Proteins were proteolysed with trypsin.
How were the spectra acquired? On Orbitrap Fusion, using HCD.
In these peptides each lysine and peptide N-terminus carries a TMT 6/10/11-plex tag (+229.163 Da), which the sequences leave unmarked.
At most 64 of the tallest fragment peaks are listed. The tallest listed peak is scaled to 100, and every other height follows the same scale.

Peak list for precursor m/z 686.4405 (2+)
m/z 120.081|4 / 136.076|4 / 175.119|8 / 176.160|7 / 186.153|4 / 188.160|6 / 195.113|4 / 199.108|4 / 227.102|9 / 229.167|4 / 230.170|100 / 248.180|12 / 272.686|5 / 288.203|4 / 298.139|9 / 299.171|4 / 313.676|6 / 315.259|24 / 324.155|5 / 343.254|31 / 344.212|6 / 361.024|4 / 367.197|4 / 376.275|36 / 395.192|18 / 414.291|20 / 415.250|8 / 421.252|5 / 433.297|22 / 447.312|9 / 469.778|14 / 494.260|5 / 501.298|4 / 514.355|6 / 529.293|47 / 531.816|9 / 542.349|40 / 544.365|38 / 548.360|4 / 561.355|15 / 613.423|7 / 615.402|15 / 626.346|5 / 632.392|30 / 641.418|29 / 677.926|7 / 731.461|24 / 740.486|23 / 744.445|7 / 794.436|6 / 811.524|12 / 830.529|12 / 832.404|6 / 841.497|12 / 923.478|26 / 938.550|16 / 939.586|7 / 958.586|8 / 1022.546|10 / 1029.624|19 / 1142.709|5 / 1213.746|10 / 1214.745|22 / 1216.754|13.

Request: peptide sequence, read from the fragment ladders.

The precursor's neutral mass is 1370.866 Da, given m/z 686.4405 and charge 2+.

With water plus a proton (19.018) as the starting point, the y ladder from the C-terminus reads:
y1 376.275: +357.257 = K(+229.16)
y2 433.297: +57.022 = G
y3 561.355: +128.058 = Q
y4 632.392: +71.037 = A
y5 731.461: +99.069 = V
y6 830.529: +99.068 = V
y7 958.586: +128.057 = Q
y8 1029.624: +71.038 = A
From the final y ion to the full peptide (MH+): 342.25 = L/I with the terminal +229.16

b series, N-terminal residue first, counted from a proton (1.007):
b1 343.254: +342.247 = L/I with the terminal +229.16
b2 414.291: +71.037 = A
b3 542.349: +128.058 = Q
b4 641.418: +99.069 = V
b5 740.486: +99.068 = V
b6 811.524: +71.038 = A
b7 939.586: +128.062 = Q
MH+ less water exceeds the last b ion by 414.28, corresponding to a gap that could be G + K(+229.16)

This spectrum was matched to IAQVVAQGK, which has a computed mass of 1370.865 Da. These steps cannot tell L from I.

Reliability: near certain, 99%
Peak assignments: intact tag (230.17) | internal AQV (299.17) | a1 (315.26) | b1 (343.25) | y1 (376.28) | b2 (414.29) | y2 (433.30) | a3 (514.36) | b3 (542.35) | y3 (561.36) | a4 (613.42) | y4 (632.39) | b4 (641.42) | p-NH3²⁺ (677.93) | y5 (731.46) | b5 (740.49) | b6 (811.52) | y6 (830.53) | b7 (939.59) | y7 (958.59) | y8 (1029.62)